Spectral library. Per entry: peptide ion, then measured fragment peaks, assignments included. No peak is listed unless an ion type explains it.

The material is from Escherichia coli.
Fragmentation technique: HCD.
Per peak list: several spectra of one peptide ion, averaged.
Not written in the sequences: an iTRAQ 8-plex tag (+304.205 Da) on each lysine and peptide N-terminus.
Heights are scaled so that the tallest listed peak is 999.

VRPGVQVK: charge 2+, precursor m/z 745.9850
305.21		568 whole tag
404.28		941 b1
451.32		999 y1
471.30		625 b6^2
520.83		228 b7^2
543.35		829 b2-NH3
560.38		788 b2
737.47		733 parent-NH3^2
913.58		189 a6
924.56		245 b6-NH3
931.59		535 y6
941.58		352 b6
1012.66		753 a7
1040.65		455 b7
1070.66		194 y7-NH3
Probability correct: 0.99

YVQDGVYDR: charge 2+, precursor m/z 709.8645
101.07		60 immonium Q
136.08		295 immonium Y
157.11		32 y1-H2O
158.09		123 y1-NH3
175.12		999 y1
273.12		71 y2-NH3
290.15		42 y2
305.21		171 whole tag
436.19		110 y3-NH3
440.28		177 a1
453.21		63 y3
468.28		370 b1
567.35		112 b2
609.30		663 y5
724.33		84 y6
810.43		111 b4
835.37		55 y7-NH3
852.39		92 y7
867.45		65 b5
951.46		213 y8
Probability correct: 0.99

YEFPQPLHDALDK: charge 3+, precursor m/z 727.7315
101.07		87 immonium Q
110.07		792 immonium H
136.08		105 immonium Y
305.21		282 whole tag
451.32		999 y1
468.27		140 b1
501.78		157 y6^2
566.35		152 y2
597.32		283 b2
744.39		395 b3
865.50		150 y5
969.50		263 b5
1002.56		116 y6
1179.64		98 b7
1195.65		260 y8-NH3
Probability correct: 0.99

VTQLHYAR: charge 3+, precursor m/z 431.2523
101.07		248 immonium Q
110.07		999 immonium H
136.08		165 immonium Y
158.09		107 y1-NH3
175.12		485 y1
229.13		50 y2-NH3
246.16		117 y2
251.15		76 internal-LH
273.64		191 y4^2
301.13		135 internal-HY
305.21		224 whole tag
376.29		62 a1
379.22		50 internal-QLH
392.19		45 y3-NH3
404.28		432 b1
409.22		344 y3
487.32		176 b2-H2O
505.33		106 b2
546.28		347 y4
615.38		48 b3-H2O
633.39		136 b3
659.37		153 y5
787.42		40 y6
888.47		45 y7
Probability correct: 0.99